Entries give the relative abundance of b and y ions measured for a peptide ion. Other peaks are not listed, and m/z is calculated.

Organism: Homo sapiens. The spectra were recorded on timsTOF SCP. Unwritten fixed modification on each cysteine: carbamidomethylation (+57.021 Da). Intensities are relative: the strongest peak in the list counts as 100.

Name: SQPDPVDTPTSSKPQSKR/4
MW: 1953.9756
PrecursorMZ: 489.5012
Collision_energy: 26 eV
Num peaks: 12
313.15 53 b3
459.26 25 y8(2+)
509.79 68 y9(2+)
518.30 81 y4
525.23 100 b5
558.31 59 y10(2+)
615.36 75 y5
624.30 82 b6
666.35 99 y12(2+)
739.33 49 b7
743.45 73 y6
830.48 56 y7

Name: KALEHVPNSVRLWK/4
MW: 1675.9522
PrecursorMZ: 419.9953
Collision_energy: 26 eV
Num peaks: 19
290.17 56 b5(2+)
313.22 49 b3
333.19 64 y2
388.23 55 b7(2+)
442.27 100 b4
446.28 38 y3
451.76 48 y7(2+)
500.29 82 y8(2+)
538.30 8 b10(2+)
549.82 36 y9(2+)
579.32 74 b5
602.38 83 y4
618.35 33 y10(2+)
678.39 24 b6
701.45 65 y5
775.45 28 b7
788.48 75 y6
902.52 91 y7
999.57 39 y8

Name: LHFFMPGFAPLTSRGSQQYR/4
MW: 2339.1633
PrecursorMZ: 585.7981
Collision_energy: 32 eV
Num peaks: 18
251.15 43 b2
398.22 59 b3
415.70 51 b7(2+)
466.24 39 y3
541.77 51 y9(2+)
545.29 87 b4
598.31 51 y10(2+)
646.84 100 y11(2+)
676.33 62 b5
681.33 8 y5
682.36 78 y12(2+)
738.35 35 y6
773.38 23 b6
784.40 33 y14(2+)
830.40 8 b7
830.43 36 b15(2+)
898.45 61 y16(2+)
977.47 52 b8

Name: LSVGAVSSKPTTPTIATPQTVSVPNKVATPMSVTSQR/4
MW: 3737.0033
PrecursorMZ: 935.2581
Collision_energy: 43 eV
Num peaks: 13
390.21 69 y3
428.25 67 b5
453.23 44 y8(2+)
614.35 8 b7
663.87 72 b14(2+)
677.36 47 y6
720.41 8 b15(2+)
755.93 77 b16(2+)
807.94 100 y15(2+)
851.45 76 y16(2+)
905.45 18 y8
1128.63 23 b12
1206.65 36 y23(2+)

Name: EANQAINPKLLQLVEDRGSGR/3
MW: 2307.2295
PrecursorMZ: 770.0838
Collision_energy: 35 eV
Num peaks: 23
266.65 75 y5(2+)
315.13 34 b3
376.19 50 y4
443.19 69 b4
514.23 83 b5
532.30 56 y5
540.30 62 b10(2+)
615.33 44 y11(2+)
627.31 42 b6
647.32 25 y6
671.88 56 y12(2+)
717.41 67 b13(2+)
735.92 30 y13(2+)
741.35 50 b7
776.36 24 y7
784.45 63 y14(2+)
841.47 98 y15(2+)
875.43 34 y8
898.01 100 y16(2+)
933.53 61 y17(2+)
988.52 50 y9
997.56 19 y18(2+)
1067.57 53 b20(2+)

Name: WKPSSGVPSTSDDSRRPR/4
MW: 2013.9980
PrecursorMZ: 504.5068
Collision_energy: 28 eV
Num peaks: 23
272.17 58 y2
315.18 39 b2
322.16 11 b6(2+)
336.21 63 y5(2+)
393.72 100 y6(2+)
412.23 40 b3
420.22 59 b8(2+)
428.27 42 y3
494.75 27 y8(2+)
499.27 32 b4
545.27 43 y9(2+)
586.30 40 b5
588.79 61 y10(2+)
637.32 28 y11(2+)
643.32 45 b6
671.41 25 y5
686.85 6 y12(2+)
742.39 31 b7
758.88 31 y14(2+)
786.43 37 y6
802.39 23 y15(2+)
850.92 38 y16(2+)
901.46 40 y7

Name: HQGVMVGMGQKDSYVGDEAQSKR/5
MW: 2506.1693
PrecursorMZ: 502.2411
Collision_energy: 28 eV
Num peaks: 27
266.12 62 b2
295.17 25 y5(2+)
303.21 35 y2
323.15 40 b3
326.67 43 b6(2+)
359.70 32 y6(2+)
390.25 47 y3
417.21 42 y7(2+)
420.70 51 b8(2+)
422.21 100 b4
445.72 44 y8(2+)
518.30 42 y4
553.26 81 b5
589.34 32 y5
652.32 5 b6
678.31 45 b13(2+)
709.35 18 b7
718.38 61 y6
741.86 44 y13(2+)
833.41 6 y7
834.40 33 y15(2+)
840.39 39 b8
890.43 53 y8
897.41 15 b9
989.50 19 y9
1025.47 13 b10
1153.56 24 b11

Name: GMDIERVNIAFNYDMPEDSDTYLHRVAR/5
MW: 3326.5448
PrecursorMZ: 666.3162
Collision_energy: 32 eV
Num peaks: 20
345.22 32 y3
457.77 51 y7(2+)
501.33 31 y4
508.29 57 y8(2+)
514.76 44 b9(2+)
550.28 36 b10(2+)
565.81 63 y9(2+)
609.32 46 y10(2+)
666.84 39 y11(2+)
680.84 62 b12(2+)
702.32 39 b6
731.36 26 y12(2+)
762.37 29 b13(2+)
779.88 100 y13(2+)
845.40 45 y14(2+)
902.92 35 y15(2+)
915.44 44 b8
984.45 39 y16(2+)
1028.52 24 b9
1246.62 16 b11

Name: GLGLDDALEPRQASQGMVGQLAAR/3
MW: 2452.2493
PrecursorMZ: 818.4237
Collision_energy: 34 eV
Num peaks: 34
228.13 19 b3
317.19 27 y3
341.22 39 b4
430.28 15 y4
456.25 33 b5
515.78 31 y10(2+)
558.34 13 y5
559.29 41 y11(2+)
569.30 33 b11(2+)
571.27 11 b6
594.81 63 y12(2+)
615.36 56 y6
642.31 62 b7
658.84 24 y13(2+)
712.36 32 b14(2+)
714.43 20 y7
736.89 16 y14(2+)
755.39 13 b8
776.39 45 b15(2+)
785.42 68 y15(2+)
804.90 35 b16(2+)
845.47 33 y8
849.94 31 y16(2+)
870.42 36 b17(2+)
884.44 52 b9
902.49 13 y9
906.48 100 y17(2+)
919.96 28 b18(2+)
942.00 28 y18(2+)
999.51 43 y19(2+)
1057.03 32 y20(2+)
1117.58 27 y11
1142.08 20 y22(2+)
1316.67 22 y13

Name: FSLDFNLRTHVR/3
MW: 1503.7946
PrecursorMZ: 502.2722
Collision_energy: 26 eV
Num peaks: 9
235.11 35 b2
274.19 26 y2
411.25 38 y3
448.26 34 y7(2+)
512.29 35 y4
521.80 84 y8(2+)
579.31 81 y9(2+)
635.85 42 y10(2+)
679.37 100 y11(2+)